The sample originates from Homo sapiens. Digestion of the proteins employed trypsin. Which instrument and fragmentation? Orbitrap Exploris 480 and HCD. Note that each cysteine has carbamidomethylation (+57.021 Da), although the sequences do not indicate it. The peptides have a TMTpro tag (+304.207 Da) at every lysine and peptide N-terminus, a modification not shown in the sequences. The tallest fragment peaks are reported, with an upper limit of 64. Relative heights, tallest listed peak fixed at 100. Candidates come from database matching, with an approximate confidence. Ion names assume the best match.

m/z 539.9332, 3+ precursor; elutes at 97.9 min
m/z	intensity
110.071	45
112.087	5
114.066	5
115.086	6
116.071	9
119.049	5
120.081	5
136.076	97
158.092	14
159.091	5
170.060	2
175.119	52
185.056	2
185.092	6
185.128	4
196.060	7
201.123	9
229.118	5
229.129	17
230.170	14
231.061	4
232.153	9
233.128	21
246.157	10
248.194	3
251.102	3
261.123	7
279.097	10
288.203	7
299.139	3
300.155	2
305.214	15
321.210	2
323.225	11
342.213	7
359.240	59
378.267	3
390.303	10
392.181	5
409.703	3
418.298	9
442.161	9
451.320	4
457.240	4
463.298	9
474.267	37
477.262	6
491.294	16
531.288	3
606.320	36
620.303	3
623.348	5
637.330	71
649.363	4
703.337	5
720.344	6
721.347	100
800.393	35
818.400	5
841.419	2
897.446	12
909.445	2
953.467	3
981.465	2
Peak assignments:
* 721.347 = b3
* 136.076 = imm(Y)
* 637.330 = y5
* 359.240 = y3
* 175.119 = y1
* 474.267 = y4
* 606.320 = b2
* 800.393 = y6
* 233.128 = int. PY-CO
* 229.129 = y2-NH3
* 491.294 = b1
* 305.214 = tag ion
* 158.092 = y1-NH3
* 897.446 = y7
* 279.097 = int. YD
* 246.157 = y2
* 463.298 = a1
* 442.161 = int. YYD
* 201.123 = int. DI-CO
* 342.213 = y3-NH3
* 261.123 = int. PY
* 818.400 = b4
* 229.118 = int. DI
* 159.091 = imm(W)
* 703.337 = b3-H2O
* 112.087 = imm(R-NH3)
* 392.181 = int. YDI
* 185.128 = int. IA
* 457.240 = y4-NH3
* 231.061 = int. DD
* 620.303 = y5-NH3
* 953.467 = a5
* 251.102 = int. YD-CO
* 300.155 = int. DIA
* 981.465 = b5
Peptide candidates:
1. WDDPYYDIAR | firm, 99%
Modified residues: only the fixed ones | Formula: C69[13C]7H105N15[15N]2O22 | Precursor error: -1.1 ppm | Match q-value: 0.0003 | Protein: Rho GTPase-activating protein 1 (ARHGAP1, Q07960) | Stretches of unproven order: none